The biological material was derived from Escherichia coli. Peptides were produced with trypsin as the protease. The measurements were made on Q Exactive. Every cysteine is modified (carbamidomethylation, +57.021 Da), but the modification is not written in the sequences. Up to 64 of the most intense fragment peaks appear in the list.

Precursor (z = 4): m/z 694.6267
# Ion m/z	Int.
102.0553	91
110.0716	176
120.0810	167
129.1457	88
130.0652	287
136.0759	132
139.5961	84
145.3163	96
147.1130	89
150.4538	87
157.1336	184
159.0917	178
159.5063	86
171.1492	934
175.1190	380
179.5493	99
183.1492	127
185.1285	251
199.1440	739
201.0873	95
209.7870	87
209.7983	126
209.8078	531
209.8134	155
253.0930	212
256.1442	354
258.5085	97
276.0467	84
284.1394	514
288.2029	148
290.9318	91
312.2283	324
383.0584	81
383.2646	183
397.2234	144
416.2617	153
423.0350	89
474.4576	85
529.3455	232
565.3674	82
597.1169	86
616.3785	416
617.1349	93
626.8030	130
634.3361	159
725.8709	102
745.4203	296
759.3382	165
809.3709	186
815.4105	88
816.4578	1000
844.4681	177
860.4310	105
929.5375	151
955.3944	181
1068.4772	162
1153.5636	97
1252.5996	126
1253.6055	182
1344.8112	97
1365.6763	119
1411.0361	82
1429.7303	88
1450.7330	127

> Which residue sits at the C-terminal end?
Residue: arginine (R).

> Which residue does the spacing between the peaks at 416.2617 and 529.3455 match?
The distance between the peaks is 113.0838, which fits the residue mass of leucine or isoleucine (L/I), 113.0841.

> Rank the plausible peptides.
{"VVLAIANDSHLMADLPWIAESIQLR": 0.99}

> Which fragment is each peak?
102.0553 is Imm-E | 110.0716 is Imm-H | 157.1336 is internal-LA-CO | 159.0917 is Imm-W | 171.1492 is a2 | 175.1190 is y1 | 185.1285 is internal-LA | 199.1440 is b2 | 201.0873 is internal-AE | 256.1442 is internal-PW-CO | 284.1394 is internal-PW | 288.2029 is y2 | 312.2283 is b3 | 383.2646 is b4 | 397.2234 is internal-LPW | 416.2617 is y3 | 529.3455 is y4 | 616.3785 is y5 | 725.8709 is b14++ | 745.4203 is y6 | 816.4578 is y7 | 929.5375 is y8 | 1450.7330 is b14

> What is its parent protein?
Phosphoenolpyruvate carboxylase (ppc, Q8X743), residues 808 to 832.